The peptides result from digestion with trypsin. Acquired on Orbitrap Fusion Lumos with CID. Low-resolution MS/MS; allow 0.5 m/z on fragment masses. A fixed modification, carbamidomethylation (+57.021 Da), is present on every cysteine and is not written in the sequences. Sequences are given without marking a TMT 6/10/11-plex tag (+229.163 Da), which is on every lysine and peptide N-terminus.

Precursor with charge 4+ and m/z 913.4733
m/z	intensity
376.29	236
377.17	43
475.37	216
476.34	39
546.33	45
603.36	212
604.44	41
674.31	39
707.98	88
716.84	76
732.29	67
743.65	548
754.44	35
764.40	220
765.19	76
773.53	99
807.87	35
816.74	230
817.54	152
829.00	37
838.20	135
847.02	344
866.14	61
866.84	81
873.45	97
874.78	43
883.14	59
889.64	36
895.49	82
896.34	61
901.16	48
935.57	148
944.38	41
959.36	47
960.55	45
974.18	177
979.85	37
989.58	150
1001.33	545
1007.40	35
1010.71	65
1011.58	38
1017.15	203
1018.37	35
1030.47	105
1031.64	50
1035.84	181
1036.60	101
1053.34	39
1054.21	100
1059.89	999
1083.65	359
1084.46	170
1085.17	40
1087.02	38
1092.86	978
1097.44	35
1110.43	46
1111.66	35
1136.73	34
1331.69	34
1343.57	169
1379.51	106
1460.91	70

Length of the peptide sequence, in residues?
31 residues.

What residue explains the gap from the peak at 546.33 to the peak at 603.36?
It works out to 57.03, which fits glycine (G) (residue mass 57.02).

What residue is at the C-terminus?
Lysine (K).

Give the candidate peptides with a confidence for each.
TVVAMDLAGDETIEGSSLFPGHVEAYEGAVK [almost certain]

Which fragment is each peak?
y1 +K 376.29, y2 +V 475.37, y3 +A 546.33, y4 +G 603.36, y5 +E 732.29, y6 +Y 895.49, y12²⁺ 743.65, y14²⁺ +LF 873.45, y26³⁺ 974.18, b7 959.36, b8 +A 1030.47, b13²⁺ 773.53, b14²⁺ +E 838.20, b15²⁺ +G 866.84, b19²⁺ 1083.65, b24²⁺ 1343.57, b18-H2O²⁺ 1001.33, y1 13C 377.17, y2 13C 476.34, y4 13C 604.44, b8 13C 1031.64

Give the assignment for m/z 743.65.
The m/z 743.65 peak is y12²⁺, meaning the last 12 residues (PGHVEAYEGAVK), charge 2+.

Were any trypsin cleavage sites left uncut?
The peptide contains none.